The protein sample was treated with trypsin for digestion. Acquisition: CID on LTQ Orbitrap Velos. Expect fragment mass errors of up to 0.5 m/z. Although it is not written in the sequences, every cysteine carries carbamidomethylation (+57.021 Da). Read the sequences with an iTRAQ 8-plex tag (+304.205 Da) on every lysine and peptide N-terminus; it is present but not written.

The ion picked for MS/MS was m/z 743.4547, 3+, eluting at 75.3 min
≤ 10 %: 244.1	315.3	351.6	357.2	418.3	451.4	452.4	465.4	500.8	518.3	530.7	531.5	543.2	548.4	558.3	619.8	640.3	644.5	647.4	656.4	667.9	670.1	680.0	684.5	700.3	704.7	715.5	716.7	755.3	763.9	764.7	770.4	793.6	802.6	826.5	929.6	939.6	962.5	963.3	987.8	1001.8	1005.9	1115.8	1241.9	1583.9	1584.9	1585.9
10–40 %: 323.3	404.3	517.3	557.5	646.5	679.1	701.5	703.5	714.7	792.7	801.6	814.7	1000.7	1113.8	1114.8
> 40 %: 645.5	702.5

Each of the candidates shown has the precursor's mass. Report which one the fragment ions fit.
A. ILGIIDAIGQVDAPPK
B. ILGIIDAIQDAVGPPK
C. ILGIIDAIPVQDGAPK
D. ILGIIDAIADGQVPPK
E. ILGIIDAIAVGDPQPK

The peptide is ILGIIDAIQDAVGPPK (B).

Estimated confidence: 0.99
Assigned peaks:
| m/z | ion |
|---|---|
| 323.3 | y3^2 |
| 418.3 | b1 |
| 451.4 | y1 |
| 452.4 | y1+i |
| 531.5 | b2 |
| 557.5 | b8^2 |
| 645.5 | y3 |
| 646.5 | y3+i |
| 670.1 | b10-H2O^2 |
| 679.1 | b10^2 |
| 701.5 | b4 |
| 702.5 | y4 |
| 703.5 | y4+i |
| 714.7 | b11^2 |
| 764.7 | y12^2 |
| 792.7 | b13^2 |
| 801.6 | y5 |
| 802.6 | y5+i |
| 814.7 | b5 |
| 929.6 | b6 |
| 987.8 | y7 |
| 1000.7 | b7 |
| 1001.8 | b7+i |
| 1113.8 | b8 |
| 1114.8 | b8+i |
| 1241.9 | b9 |
| 1583.9 | b13 |
| 1584.9 | b13+i |